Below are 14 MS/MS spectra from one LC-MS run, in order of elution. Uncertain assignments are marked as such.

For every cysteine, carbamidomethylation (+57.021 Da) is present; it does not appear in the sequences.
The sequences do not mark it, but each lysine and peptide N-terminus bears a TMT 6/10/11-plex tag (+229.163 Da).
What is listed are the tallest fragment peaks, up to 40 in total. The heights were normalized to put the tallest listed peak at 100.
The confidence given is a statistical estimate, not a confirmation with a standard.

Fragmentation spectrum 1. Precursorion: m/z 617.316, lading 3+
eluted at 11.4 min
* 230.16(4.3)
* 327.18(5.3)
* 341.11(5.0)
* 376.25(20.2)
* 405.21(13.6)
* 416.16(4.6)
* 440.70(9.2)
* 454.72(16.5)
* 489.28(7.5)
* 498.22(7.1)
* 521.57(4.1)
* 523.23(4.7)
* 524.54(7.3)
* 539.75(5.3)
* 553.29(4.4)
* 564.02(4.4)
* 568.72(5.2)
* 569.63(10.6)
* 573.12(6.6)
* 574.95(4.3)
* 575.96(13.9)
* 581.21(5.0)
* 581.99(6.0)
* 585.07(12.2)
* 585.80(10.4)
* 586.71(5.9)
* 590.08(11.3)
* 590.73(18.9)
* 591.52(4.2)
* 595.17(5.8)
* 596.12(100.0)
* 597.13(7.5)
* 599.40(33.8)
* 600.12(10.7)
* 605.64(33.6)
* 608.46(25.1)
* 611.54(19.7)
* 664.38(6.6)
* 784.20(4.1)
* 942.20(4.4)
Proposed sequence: ADAGHAGVSANM(ox)M(ox)K (prob. 0.99)
Explained intensity: 27%; Precursor neutral mass: 1848.926 Da
Fragment assignments: y1 376.25; b7 2+ 405.21; b2 416.16; b8 2+ 454.72; b9-H2O 2+ 489.28; b9 2+ 498.22; y7 2+ 521.57; y2 523.23; y9 2+ 585.07; b11 2+ 590.73; parent-H2O 3+ 611.54; y4 784.20

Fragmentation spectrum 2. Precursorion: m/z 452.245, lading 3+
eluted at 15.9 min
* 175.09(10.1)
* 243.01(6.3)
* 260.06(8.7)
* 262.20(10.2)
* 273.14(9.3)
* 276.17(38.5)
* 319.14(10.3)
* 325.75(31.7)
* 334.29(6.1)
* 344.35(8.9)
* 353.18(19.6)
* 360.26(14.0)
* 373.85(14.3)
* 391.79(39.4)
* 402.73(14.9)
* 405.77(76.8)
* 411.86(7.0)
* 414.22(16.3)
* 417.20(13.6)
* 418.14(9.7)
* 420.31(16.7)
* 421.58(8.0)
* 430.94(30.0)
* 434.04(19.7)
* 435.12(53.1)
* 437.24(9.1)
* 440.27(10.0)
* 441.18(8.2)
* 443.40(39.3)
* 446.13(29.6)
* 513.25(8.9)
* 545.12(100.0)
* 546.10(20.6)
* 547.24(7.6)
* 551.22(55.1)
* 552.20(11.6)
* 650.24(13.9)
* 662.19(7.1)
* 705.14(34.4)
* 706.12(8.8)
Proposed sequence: ALHVCPESGR (prob. 0.98)
Explained intensity: 58%; Precursor neutral mass: 1353.713 Da
Fragment assignments: y1 175.09; a1 or y5 2+ 273.14; b3 2+ 276.17; y3 319.14; b4 2+ 325.75; y6 2+ 353.18; y7 2+ 402.73; b5 2+ 405.77; b2 414.22; parent-H2O 3+ 446.13; y5 545.12; y5 13C 546.10; b3 551.22; b3 13C 552.20; b4 650.24; y6 705.14; y6 13C 706.12

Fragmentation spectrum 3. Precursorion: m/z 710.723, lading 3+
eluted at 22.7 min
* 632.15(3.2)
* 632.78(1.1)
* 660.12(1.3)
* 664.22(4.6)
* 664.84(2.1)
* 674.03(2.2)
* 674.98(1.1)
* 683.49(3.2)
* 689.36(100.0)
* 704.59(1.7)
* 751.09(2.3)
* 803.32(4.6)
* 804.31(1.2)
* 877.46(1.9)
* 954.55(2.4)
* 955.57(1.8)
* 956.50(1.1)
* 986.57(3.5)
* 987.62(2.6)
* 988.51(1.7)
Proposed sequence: M(ox)MFEKGEPTQTK (prob. 0.65); else MM(ox)FEKGEPTQTK (prob. 0.15)
The site of the modification is ambiguous.
Precursor neutral mass: 2129.147 Da
Fragment assignments for the leading candidate: y8 2+ 674.03; y4-NH3 689.36

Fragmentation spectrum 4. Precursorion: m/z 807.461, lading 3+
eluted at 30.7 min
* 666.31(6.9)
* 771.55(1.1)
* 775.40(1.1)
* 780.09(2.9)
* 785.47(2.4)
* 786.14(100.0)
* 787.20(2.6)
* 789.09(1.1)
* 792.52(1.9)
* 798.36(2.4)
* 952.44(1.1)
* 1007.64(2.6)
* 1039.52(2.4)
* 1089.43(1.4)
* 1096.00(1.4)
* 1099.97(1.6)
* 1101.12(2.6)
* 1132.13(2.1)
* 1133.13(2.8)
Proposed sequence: ISSPTGSKDLQM(ox)VNISLR (prob. 0.60)
Precursor neutral mass: 2419.361 Da
Fragment assignments: b9 2+ 666.31; y17 2+ 1039.52

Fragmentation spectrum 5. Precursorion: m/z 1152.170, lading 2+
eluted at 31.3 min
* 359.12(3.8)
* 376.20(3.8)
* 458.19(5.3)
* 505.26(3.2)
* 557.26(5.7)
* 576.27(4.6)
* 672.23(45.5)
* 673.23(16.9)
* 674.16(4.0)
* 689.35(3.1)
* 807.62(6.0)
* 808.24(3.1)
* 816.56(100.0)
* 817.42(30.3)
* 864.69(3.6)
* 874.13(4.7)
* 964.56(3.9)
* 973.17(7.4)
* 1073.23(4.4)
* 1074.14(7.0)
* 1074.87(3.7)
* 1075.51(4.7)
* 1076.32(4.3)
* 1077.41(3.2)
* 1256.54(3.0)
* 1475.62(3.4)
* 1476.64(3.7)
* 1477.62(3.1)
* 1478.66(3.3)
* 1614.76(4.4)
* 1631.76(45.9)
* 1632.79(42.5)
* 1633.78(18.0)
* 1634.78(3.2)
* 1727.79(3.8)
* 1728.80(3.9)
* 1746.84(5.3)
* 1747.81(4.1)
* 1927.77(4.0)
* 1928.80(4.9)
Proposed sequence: EVVDPTKCNLLAEK (prob. 0.99)
Explained intensity: 69%; Precursor neutral mass: 2302.325 Da
Fragment assignments: y1 376.20; b2 458.19; y2 505.26; b3 557.26; y3 576.27; b4 672.23; b4 13C 673.23; y4 689.35; y10 2+ 816.56; y11 2+ 874.13; y13 2+ 973.17; y10 1631.76; y10 13C 1632.79; b11 1727.79; y11 1746.84; y11 13C 1747.81

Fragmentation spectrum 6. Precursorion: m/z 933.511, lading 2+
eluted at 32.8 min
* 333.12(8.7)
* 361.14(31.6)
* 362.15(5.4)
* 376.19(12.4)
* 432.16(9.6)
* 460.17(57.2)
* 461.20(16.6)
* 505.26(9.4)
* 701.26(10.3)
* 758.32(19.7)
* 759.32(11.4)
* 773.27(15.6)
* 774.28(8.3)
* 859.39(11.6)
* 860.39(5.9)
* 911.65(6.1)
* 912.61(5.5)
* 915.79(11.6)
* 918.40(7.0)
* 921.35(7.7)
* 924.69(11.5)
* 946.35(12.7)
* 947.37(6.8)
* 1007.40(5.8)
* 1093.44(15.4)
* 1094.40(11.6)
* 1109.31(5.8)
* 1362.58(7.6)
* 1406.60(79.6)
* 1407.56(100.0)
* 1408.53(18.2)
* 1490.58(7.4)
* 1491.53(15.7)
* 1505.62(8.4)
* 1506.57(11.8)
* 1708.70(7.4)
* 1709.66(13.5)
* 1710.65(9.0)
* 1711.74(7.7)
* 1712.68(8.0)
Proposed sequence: MVPSEFSTGPVEK (prob. 0.99)
Explained intensity: 62%; Precursor neutral mass: 1865.007 Da
Fragment assignments: a1 333.12; b1 361.14; b1 13C 362.15; y1 376.19; a2 432.16; b2 460.17; b2 13C 461.20; y2 505.26; y4 701.26; y5 758.32; y5 13C 759.32; b5 773.27; b5 13C 774.28; y6 859.39; y6 13C 860.39; parent-H2O 2+ 924.69; y7 946.35; y7 13C 947.37; b7 1007.40; y8 1093.44; y8 13C 1094.40; y11 1406.60; b12 1490.58; y12 1505.62

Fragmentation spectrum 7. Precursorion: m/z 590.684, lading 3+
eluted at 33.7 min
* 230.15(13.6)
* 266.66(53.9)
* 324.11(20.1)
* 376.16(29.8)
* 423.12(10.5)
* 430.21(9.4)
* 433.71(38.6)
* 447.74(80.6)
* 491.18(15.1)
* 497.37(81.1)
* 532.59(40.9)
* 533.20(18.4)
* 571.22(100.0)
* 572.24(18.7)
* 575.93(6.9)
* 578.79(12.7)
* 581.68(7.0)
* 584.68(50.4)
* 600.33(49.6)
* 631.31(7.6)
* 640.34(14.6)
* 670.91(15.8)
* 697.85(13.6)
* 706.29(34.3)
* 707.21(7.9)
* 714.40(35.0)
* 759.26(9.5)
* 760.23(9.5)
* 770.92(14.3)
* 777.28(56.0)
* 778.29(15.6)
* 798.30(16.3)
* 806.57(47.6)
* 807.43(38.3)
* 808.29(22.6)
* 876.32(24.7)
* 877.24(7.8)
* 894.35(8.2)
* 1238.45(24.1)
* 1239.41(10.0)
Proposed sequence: ISPPWALEDKR (prob. 0.98)
Explained intensity: 33%; Precursor neutral mass: 1769.030 Da
Fragment assignments: y2 2+ 266.66; y3 2+ 324.11; b2 430.21; y9 3+ 447.74; y2 532.59; parent-H2O 3+ 584.68; y9 2+ 670.91; y10 2+ 714.40; b10 2+ 798.30; b9 1238.45; b9 13C 1239.41

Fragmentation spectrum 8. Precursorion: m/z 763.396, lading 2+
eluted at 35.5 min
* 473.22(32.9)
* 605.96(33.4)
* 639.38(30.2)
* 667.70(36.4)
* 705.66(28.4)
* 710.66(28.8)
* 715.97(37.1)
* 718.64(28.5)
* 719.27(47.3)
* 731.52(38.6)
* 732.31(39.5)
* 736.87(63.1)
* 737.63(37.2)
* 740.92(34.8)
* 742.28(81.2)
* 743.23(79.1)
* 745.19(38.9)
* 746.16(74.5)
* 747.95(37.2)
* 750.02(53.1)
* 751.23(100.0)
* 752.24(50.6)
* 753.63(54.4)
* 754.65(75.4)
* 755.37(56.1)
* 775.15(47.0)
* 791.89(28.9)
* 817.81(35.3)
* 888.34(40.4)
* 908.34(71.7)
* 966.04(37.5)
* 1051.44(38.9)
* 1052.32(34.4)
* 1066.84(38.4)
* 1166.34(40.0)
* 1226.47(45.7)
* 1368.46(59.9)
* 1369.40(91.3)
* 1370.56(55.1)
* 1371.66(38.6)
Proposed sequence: ASLCNLYNWR (prob. 0.90)
Explained intensity: 20%; Precursor neutral mass: 1524.777 Da
Fragment assignments: a3 473.22; y5 751.23; y5 13C 752.24; parent-H2O 2+ 754.65; b5 775.15; b6 888.34; b7 1051.44

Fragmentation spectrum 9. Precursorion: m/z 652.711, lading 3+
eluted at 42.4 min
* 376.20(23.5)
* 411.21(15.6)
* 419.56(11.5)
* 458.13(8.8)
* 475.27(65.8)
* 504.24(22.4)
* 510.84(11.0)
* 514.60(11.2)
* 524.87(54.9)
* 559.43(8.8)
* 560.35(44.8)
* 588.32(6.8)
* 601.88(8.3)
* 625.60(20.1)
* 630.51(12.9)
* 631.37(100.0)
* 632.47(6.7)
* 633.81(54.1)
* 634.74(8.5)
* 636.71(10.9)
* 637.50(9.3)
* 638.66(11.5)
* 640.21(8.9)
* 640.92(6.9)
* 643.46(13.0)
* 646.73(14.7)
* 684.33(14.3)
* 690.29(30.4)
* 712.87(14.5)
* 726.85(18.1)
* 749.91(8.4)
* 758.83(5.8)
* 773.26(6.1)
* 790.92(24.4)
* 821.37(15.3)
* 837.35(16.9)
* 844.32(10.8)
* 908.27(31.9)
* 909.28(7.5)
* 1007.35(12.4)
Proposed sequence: LDILHQVAM(ox)WQK (prob. 0.99)
Explained intensity: 63%; Precursor neutral mass: 1955.111 Da
Fragment assignments: y1 376.20; b5 2+ 411.21; b2 458.13; b6 2+ 475.27; y2 504.24; b7 2+ 524.87; b8 2+ 560.35; b9 2+ 633.81; y8 2+ 636.71; parent-H2O 3+ 646.73; b4 684.33; y3 690.29; b10 2+ 726.85; y10 2+ 749.91; b11 2+ 790.92; b5 821.37; y4 837.35; y5 908.27; y5 13C 909.28; y6 1007.35

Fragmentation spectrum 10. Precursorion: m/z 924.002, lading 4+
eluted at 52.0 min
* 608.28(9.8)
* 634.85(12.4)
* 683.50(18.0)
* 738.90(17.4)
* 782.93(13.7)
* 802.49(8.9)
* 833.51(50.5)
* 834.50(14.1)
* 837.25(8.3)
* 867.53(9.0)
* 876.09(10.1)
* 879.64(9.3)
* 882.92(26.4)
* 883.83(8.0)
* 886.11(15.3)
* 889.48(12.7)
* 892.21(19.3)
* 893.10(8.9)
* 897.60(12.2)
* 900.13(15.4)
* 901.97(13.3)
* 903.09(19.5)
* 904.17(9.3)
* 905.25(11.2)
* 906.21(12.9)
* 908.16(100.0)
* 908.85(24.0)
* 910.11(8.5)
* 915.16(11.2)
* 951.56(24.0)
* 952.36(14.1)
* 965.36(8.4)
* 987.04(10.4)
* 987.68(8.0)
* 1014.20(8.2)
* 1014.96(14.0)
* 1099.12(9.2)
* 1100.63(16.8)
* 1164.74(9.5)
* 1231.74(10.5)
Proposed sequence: APSAEVEM(ox)TAYVILAHVTAQPAPNPEDLKR (prob. 0.90)
Explained intensity: 25%; Precursor neutral mass: 3691.979 Da
Fragment assignments: y15 3+ or y9 2+ 634.85; y10 2+ 683.50; y13 2+ 833.51; y5 889.48; y15 2+ 951.56; b16 2+ 965.36; y16 2+ 987.04; y7 or b19 2+ 1100.63; b20 2+ 1164.74

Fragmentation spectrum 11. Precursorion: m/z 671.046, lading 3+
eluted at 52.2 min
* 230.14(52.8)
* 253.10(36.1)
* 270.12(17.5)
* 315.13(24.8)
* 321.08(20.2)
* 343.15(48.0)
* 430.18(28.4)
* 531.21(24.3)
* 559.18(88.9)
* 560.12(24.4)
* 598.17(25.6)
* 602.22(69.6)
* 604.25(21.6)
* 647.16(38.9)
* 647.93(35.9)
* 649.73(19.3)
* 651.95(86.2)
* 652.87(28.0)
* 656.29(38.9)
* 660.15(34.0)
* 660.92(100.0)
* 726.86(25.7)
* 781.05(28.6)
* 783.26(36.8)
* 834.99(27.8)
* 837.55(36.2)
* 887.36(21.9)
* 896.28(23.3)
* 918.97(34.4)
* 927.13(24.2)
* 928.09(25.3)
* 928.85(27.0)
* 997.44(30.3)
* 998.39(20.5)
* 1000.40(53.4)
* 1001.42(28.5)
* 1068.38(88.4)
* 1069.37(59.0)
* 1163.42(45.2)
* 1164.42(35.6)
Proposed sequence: ISEDLRATLNAFLYR (prob. 0.99)
Explained intensity: 49%; Precursor neutral mass: 2010.116 Da
Fragment assignments: a1 315.13; y2-NH3 321.08; b1 343.15; b2 430.18; a3 531.21; b3 559.18; b3 13C 560.12; y4 598.17; y10-NH3 2+ or y10-H2O 2+ 604.25; b4-H2O 656.29; y12 2+ 726.86; b12 2+ 781.05; y6 783.26; y14 2+ 834.99; b13 2+ 837.55; y7 896.28; b14 2+ 918.97; y8 997.44; y8 13C 998.39; y9 1068.38; y9 13C 1069.37

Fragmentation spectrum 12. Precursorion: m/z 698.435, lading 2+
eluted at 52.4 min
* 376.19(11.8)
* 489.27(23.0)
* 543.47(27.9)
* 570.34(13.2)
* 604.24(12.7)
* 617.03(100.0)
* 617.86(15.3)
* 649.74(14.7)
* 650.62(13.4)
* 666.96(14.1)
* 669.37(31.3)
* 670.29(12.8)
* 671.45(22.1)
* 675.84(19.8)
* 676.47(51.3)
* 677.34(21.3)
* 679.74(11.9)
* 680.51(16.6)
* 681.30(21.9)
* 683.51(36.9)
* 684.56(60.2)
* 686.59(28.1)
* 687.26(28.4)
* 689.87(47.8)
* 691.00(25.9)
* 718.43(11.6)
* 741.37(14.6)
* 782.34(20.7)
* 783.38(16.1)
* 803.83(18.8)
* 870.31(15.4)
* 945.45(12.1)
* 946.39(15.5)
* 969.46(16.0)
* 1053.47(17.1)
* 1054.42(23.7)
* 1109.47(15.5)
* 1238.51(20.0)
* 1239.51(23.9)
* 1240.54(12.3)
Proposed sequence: LNLVIYYLR (prob. 0.80)
Precursor neutral mass: 1394.855 Da
Fragment assignments: b3 570.34; b4 669.37; b4 13C 670.29; b5 782.34; b6 945.45; y8 1053.47

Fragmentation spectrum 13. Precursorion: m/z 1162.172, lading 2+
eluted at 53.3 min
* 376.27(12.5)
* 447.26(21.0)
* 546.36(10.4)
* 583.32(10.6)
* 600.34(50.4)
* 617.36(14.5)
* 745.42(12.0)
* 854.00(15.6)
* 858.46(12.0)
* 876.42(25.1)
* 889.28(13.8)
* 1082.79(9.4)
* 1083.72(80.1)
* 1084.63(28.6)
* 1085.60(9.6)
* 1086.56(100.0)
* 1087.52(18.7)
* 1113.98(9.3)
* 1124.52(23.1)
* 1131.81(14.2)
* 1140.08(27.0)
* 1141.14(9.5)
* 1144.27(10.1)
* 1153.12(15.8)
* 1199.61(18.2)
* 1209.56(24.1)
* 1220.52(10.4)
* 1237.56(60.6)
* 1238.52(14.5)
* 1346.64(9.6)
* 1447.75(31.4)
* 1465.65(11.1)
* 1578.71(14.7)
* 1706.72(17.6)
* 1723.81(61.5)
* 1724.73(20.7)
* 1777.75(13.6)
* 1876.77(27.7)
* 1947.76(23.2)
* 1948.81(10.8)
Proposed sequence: RVDFETFLPMLQAVAK (prob. 0.99)
Explained intensity: 73%; Precursor neutral mass: 2322.329 Da
Fragment assignments: y1 376.27; y2 447.26; y3 546.36; b3-NH3 583.32; b3 or y9 2+ 600.34; y4 617.36; y5 745.42; y6 858.46; b5 876.42; b13 2+ 889.28; y8 1086.56; y8 13C 1087.52; b7 1124.52; parent-H2O 2+ 1153.12; y9 1199.61; a8 1209.56; b8-NH3 1220.52; b8 1237.56; b8 13C 1238.52; y10 1346.64; y11 1447.75; b10 1465.65; b11 1578.71; b12 1706.72; y13 1723.81; y13 13C 1724.73; b13 1777.75; b14 1876.77

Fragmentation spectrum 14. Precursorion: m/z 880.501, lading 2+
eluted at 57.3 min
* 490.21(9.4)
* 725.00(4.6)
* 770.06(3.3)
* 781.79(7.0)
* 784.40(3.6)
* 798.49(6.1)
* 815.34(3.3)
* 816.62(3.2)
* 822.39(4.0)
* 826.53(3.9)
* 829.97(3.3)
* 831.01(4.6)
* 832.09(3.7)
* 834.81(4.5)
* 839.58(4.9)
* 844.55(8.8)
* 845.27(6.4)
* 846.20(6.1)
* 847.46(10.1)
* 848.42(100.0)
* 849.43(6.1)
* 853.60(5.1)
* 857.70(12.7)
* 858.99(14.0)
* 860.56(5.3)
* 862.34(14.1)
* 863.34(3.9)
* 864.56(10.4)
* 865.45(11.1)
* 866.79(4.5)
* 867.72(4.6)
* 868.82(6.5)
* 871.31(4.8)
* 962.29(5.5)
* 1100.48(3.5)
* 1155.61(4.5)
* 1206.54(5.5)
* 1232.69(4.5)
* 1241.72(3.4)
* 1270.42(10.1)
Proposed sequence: FLPFLDM(ox)FQK (prob. 0.90)
Explained intensity: 13%; Precursor neutral mass: 1758.987 Da
Fragment assignments: b2 490.21; y4 798.49; b5 847.46; b6 962.29; y7-H2O 1155.61; y8 1270.42

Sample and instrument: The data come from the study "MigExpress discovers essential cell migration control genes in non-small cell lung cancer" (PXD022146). Sample from Homo sapiens. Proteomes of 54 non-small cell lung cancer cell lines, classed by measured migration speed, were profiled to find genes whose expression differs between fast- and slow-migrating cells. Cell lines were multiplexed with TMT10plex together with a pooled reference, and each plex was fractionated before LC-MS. Sample details: material: cultured cells (cell lysate); medium: RPMI with 10% FBS. Enzymatic digestion was performed using trypsin. Instrument: Orbitrap Fusion Lumos (fragmentation by CID). The fragment scans are low resolution (about ±0.5 m/z).